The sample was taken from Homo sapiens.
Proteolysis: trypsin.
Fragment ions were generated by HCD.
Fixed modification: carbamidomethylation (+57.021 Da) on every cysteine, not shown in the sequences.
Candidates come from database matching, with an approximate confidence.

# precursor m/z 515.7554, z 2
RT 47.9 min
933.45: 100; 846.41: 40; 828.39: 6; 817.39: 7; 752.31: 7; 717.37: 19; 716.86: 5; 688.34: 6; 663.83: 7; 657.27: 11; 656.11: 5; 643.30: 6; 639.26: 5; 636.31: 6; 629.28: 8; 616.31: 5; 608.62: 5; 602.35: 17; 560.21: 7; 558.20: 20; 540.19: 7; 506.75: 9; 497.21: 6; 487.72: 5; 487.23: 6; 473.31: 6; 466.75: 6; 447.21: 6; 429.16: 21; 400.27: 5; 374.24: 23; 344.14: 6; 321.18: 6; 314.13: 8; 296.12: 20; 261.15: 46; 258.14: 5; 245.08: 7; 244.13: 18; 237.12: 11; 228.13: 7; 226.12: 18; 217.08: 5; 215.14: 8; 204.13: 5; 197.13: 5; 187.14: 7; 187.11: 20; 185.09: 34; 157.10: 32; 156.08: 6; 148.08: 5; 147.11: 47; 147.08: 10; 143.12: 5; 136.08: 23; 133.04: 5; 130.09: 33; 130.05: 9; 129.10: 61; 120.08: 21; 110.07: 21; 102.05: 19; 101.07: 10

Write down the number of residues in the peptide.
A total of 9 residues.

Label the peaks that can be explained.
147.11 → y1+
261.15 → y2+
374.24 → y3+
473.31 → y4+
602.35 → y5+
717.37 → y6+
846.41 → y7+
933.45 → y8+
185.09 → b2+
314.13 → b3+
429.16 → b4+
558.20 → b5+
657.27 → b6+
129.10 → y1-H2O+
130.09 → y1-NH3+
244.13 → y2-NH3+
828.39 → y7-H2O+
296.12 → b3-H2O+
540.19 → b5-H2O+
639.26 → b6-H2O+
157.10 → a2+
629.28 → a6+
506.75 → prec-H2O++
217.08 → internal SE
228.13 → internal LN
245.08 → internal ED
344.14 → internal DEV
102.05 → immonium E

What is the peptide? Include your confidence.
PSEDEVLNK
Confidence: 99%

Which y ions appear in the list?
y1, y2, y3, y4, y5, y6, y7 and y8.

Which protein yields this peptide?
EH domain-binding protein 1 (EHBP1, Q8NDI1), residues 1057 to 1065.

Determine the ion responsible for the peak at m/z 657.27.
Identity of m/z 657.27: b6+ - the first 6 residues (PSEDEV), charge 1+.